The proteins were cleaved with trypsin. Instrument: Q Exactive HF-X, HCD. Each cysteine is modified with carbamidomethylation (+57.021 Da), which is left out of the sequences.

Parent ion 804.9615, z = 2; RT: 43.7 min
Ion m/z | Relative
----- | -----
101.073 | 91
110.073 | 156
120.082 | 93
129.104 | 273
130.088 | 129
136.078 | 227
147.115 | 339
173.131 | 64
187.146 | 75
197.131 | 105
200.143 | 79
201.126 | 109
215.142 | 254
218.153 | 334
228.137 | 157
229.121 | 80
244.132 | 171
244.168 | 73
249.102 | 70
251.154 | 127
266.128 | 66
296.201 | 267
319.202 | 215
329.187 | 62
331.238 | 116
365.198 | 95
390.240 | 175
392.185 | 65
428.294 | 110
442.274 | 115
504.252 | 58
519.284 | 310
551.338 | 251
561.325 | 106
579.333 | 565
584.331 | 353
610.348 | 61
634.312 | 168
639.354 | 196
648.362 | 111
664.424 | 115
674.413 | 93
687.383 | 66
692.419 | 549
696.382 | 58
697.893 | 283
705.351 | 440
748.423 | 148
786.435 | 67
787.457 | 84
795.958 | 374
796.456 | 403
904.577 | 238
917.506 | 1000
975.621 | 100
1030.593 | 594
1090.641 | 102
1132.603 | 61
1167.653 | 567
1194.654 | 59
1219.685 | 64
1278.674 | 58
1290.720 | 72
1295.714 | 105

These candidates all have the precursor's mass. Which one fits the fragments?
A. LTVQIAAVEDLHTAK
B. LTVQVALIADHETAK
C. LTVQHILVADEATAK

It is C, LTVQHILVADEATAK.

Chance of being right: 0.99
Interpreted peaks: 147.115 -> y1; 218.153 -> y2; 319.202 -> y3; 390.240 -> y4; 519.284 -> y5; 634.312 -> y6; 705.351 -> y7; 917.506 -> y9; 1030.593 -> y10; 1167.653 -> y11; 584.331 -> y11++; 1295.714 -> y12; 648.362 -> y12++; 697.893 -> y13++; 748.423 -> y14++; 215.142 -> b2; 442.274 -> b4; 579.333 -> b5; 692.419 -> b6; 904.577 -> b8; 975.621 -> b9; 1090.641 -> b10; 1219.685 -> b11; 610.348 -> b11++; 1290.720 -> b12; 129.104 -> y1-H2O; 130.088 -> y1-NH3; 200.143 -> y2-H2O; 201.126 -> y2-NH3; 639.354 -> y12-H2O++; 197.131 -> b2-H2O; 296.201 -> b3-H2O; 561.325 -> b5-H2O; 674.413 -> b6-H2O; 687.383 -> b13-H2O++; 187.146 -> a2; 551.338 -> a5; 664.424 -> a6; 795.958 -> prec-H2O++; 796.456 -> prec-NH3++; 228.137 -> int VQ; 244.132 -> int ATA; 251.154 -> int HI; 266.128 -> int QH; 329.187 -> int TVQ; 365.198 -> int VQH; 101.073 -> Imm-Q; 110.073 -> Imm-H